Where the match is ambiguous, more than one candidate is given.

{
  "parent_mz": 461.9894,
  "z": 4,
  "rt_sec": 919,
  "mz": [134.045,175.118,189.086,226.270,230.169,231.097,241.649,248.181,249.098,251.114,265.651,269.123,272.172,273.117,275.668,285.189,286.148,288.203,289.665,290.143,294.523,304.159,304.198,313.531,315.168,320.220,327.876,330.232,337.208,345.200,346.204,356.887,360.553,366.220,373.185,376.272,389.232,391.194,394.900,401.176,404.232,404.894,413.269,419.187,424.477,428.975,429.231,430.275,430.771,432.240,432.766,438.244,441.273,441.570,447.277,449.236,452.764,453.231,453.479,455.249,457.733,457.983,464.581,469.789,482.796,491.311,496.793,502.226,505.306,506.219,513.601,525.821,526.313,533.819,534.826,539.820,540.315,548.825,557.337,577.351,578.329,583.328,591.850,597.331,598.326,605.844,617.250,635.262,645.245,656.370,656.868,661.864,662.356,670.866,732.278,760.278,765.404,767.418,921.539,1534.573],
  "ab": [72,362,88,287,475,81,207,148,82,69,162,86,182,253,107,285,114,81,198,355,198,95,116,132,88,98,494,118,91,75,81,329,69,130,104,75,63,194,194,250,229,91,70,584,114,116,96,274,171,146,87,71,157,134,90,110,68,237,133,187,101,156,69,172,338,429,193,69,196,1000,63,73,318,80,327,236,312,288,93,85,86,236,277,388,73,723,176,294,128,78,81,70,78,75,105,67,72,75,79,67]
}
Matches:
1) [TMT6plex]-LRRPEGASNESERD 99%
Theoretical neutral mass: 1843.9339 Da | Share of listed intensity explained: 43% | Bond coverage: 9 of 13 | Protein: Peroxisomal membrane protein PEX14 (PEX14, O75381) | Protein's organism: Homo sapiens | Observed mass: 1843.928 Da
Ion assignments:
506.219 → y4
605.844 → b9(2+)
419.187 → y3
230.169 → tag ion
597.331 → b9-NH3(2+)
290.143 → y2
540.315 → b8-NH3(2+)
635.262 → y5
548.825 → b8(2+)
273.117 → y2-NH3
401.176 → y3-H2O
539.820 → b8-H2O(2+)
404.232 → b9(3+)
294.523 → b5(3+)
505.306 → b7(2+)
496.793 → b7-NH3(2+)
617.250 → y5-H2O
469.789 → b6(2+)
441.273 → b5(2+)
457.983 → precursor-NH3(4+) 13C
313.531 → b6(3+)
366.220 → b8(3+)
732.278 → y6-NH3
373.185 → internal SER
457.733 → precursor-NH3(4+)
337.208 → b7(3+)
432.766 → b5-NH3(2+)
921.539 → b6-NH3
134.045 → y1
661.864 → b10-NH3(2+)
502.226 → internal ESER

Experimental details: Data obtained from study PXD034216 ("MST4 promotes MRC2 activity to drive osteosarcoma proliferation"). Sample source (organism): Homo sapiens. Protease used: trypsin. Fragment spectra were generated by HCD and measured on Orbitrap Fusion.